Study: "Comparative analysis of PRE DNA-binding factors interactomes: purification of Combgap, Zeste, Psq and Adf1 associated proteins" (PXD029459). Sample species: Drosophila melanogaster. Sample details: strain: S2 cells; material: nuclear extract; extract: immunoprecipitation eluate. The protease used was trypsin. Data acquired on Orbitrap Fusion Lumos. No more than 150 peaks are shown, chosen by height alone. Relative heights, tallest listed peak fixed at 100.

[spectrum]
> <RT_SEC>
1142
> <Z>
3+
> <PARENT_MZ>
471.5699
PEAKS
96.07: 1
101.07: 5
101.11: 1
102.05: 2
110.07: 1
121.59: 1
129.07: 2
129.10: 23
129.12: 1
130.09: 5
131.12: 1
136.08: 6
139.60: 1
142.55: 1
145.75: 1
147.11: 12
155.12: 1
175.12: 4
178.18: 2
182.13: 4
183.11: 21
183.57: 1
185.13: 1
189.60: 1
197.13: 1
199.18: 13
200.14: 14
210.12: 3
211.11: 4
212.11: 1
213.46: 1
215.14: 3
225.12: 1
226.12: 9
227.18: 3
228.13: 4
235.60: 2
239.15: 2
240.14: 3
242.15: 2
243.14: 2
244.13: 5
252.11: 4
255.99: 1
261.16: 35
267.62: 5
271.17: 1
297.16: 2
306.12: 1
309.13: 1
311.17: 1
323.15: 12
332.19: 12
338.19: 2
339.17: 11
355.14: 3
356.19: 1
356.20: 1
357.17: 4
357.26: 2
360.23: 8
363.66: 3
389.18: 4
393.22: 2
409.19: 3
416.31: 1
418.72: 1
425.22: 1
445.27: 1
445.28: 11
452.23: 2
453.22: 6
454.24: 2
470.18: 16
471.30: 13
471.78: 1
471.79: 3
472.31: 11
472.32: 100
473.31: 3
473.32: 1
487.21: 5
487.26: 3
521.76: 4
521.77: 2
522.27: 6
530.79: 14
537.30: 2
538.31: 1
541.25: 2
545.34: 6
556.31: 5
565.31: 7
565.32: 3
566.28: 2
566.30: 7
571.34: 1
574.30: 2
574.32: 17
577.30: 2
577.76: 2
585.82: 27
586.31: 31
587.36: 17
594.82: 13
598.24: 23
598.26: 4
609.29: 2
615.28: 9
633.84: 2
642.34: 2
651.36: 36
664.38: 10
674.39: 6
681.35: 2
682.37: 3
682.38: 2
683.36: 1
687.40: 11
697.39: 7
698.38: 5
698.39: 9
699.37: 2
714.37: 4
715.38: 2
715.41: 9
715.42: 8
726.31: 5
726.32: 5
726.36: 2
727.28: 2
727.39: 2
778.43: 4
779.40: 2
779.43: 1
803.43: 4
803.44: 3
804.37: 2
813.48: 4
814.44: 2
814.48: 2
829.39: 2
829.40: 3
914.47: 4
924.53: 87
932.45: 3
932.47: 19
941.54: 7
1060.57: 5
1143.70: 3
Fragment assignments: 147.11 y1 +K | 261.16 y2 +N | 332.19 y3 +A | 445.28 y4 +I | 574.32 y5 +E | 687.40 y6 +L | 252.11 b2 +NH | 323.15 b3 +A | 235.60 b4++ +M(ox) | 598.24 b5 +Q | 726.31 b6 +Q | 363.66 b6++ | 129.10 y1-H2O | 130.09 y1-NH3 | 244.13 y2-NH3 | 556.31 y5-H2O | 306.12 b3-NH3 | 355.14 b6-NH3++ | 101.07 imm(Q) | 101.11 imm(K) | 102.05 imm(E) | 110.07 imm(H)
Top candidate: NHAM(ox)QQLEIANK 0.99
Mods: oxidation on M4
Theoretical neutral mass: 1411.6878 Da
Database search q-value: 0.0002
Precursor neutral mass: 1411.688 Da
Residues the ladder does not order: N1-H2